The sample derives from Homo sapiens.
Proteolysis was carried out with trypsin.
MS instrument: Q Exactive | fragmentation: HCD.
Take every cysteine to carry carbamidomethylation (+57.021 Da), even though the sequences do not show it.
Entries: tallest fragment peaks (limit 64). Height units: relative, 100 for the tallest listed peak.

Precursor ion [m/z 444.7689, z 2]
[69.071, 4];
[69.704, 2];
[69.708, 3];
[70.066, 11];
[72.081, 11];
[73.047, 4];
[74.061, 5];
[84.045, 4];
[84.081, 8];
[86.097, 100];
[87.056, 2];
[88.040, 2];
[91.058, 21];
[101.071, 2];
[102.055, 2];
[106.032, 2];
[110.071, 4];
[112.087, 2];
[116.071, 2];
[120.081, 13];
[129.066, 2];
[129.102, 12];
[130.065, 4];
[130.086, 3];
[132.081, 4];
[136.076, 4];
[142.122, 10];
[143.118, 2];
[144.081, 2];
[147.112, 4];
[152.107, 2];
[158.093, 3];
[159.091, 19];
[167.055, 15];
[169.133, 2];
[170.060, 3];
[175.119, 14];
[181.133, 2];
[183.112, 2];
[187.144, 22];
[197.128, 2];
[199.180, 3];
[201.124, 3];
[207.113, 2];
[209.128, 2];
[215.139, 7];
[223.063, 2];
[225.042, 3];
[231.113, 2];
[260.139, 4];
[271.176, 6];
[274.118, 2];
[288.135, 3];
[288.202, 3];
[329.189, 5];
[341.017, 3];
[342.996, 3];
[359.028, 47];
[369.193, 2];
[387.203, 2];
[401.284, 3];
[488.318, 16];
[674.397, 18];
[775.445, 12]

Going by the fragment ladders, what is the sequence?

Precursor (2+) at m/z 444.7689: neutral mass 887.523 Da.

y series, C-terminal residue first, counted from water plus a proton (19.018):
y1 175.119: +156.101 = R
y2 288.202: +113.083 = L/I
y3 401.284: +113.082 = L/I
y4 488.318: +87.034 = S
y5 674.397: +186.079 = W
y6 775.445: +101.048 = T
Subtracting the last y ion from MH+: 113.09 = L/I

Match: ITWSIIR, calculated mass 887.523 Da. These steps cannot tell L from I.

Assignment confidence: secure
Marked peaks:
imm. T 74.061
imm. L/I 86.097
imm. R-NH3 112.087
y1-NH3+ 158.093
imm. W 159.091
y1+ 175.119
SI-H2O internal 183.112
a2+ 187.144
b2-H2O+ 197.128
SI internal 201.124
b2+ 215.139
TW-CO internal 260.139
y2-NH3+ 271.176
WS internal 274.118
TW internal 288.135
y2+ 288.202
y5-NH3++ 329.189
WSI-H2O internal 369.193
WSI internal 387.203
y3+ 401.284
y4+ 488.318
y5+ 674.397
y6+ 775.445